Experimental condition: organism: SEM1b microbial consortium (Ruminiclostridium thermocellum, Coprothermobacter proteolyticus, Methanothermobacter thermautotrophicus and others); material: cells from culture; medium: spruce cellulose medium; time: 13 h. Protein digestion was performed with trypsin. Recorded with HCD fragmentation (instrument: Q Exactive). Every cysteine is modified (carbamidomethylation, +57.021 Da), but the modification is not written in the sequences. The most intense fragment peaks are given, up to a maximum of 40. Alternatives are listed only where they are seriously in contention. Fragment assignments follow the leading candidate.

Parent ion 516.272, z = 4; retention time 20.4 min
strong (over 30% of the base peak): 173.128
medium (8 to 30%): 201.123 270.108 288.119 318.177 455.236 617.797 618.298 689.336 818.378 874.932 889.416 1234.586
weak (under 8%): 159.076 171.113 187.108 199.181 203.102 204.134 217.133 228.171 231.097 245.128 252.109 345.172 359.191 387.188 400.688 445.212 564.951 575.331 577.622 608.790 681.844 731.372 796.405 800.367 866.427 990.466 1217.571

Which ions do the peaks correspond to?
204.134 y2; 318.177 y3; 455.236 y4; 618.298 y5; 689.336 y6; 345.172 y6 2+; 818.378 y7; 889.416 y8; 445.212 y8 2+; 990.466 y9; 1234.586 y11; 617.797 y11 2+; 681.844 y12 2+; 731.372 y13 2+; 874.932 y16 2+; 201.123 b2; 187.108 y2-NH3; 800.367 y7-H2O; 400.688 y7-H2O 2+; 608.790 y11-H2O 2+; 866.427 y16-NH3 2+; 173.128 a2; 159.076 GT internal; 171.113 IG internal; 203.102 TE-CO internal; 217.133 PF-CO internal; 228.171 VK internal; 231.097 TE internal; 245.128 PF internal; 252.109 HN internal; 270.108 GTE-H2O internal; 288.119 GTE internal; 387.188 GTEV internal

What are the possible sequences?
SLIGTEVKPFTAEAYHNGK [near certain]

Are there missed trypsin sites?
There are none.

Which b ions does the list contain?
b2.